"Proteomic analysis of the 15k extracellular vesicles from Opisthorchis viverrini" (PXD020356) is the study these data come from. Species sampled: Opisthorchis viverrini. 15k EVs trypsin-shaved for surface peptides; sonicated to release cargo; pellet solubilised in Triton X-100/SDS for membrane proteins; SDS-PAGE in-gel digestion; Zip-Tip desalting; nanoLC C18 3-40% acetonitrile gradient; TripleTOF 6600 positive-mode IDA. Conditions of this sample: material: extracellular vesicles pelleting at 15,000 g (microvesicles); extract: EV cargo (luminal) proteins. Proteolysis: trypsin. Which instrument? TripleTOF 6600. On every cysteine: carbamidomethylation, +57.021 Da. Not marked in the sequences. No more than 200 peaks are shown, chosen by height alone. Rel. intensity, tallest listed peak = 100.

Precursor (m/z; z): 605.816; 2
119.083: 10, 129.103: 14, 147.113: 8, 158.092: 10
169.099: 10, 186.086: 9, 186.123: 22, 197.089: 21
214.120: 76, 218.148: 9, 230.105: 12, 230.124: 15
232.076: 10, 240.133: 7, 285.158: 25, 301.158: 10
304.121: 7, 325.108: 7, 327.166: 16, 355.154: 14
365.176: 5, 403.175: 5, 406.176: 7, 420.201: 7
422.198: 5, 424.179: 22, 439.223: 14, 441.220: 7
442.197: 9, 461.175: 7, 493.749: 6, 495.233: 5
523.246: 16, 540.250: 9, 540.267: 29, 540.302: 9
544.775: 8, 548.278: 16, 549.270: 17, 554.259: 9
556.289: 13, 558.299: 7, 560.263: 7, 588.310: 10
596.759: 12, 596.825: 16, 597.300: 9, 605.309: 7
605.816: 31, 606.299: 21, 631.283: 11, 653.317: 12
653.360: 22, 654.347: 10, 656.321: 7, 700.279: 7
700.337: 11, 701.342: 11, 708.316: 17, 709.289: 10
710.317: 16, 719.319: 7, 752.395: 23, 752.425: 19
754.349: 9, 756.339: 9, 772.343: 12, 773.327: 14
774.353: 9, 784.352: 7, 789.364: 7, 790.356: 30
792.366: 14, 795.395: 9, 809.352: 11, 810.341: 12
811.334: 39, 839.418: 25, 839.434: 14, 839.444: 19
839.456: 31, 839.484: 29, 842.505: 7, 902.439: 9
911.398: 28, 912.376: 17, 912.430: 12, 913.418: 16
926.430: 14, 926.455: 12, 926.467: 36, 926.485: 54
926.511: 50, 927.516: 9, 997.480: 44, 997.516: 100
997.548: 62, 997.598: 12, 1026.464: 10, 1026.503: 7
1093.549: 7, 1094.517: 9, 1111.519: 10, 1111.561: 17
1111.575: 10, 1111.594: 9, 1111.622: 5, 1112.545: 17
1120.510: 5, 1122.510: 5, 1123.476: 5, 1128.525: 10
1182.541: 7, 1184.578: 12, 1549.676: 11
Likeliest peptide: VNASSVITYEK, 0.99
Formula: C53H87N13O19 | Calculated mass: 1209.6241 Da | Source protein: Ras family protein (T265_15799, A0A074YVY0) | Location: 132-142 | Precursor neutral mass: 1209.617 Da
Peak assignments:
997.516 → y9
214.120 → b2
926.485 → y8
839.456 → y7
540.267 → y4
285.158 → b3
653.360 → y5
186.123 → a2
197.089 → b2-NH3
752.425 → y6
1111.561 → y10
523.246 → y4-NH3
596.825 → prec-H2O++
439.223 → y3
129.103 → y1-H2O
556.289 → y10++
654.347 → b7-NH3
597.300 → prec-NH3++
442.197 → b5-NH3
147.113 → y1
1093.549 → y10-H2O
441.220 → b5-H2O
558.299 → b6
422.198 → y3-NH3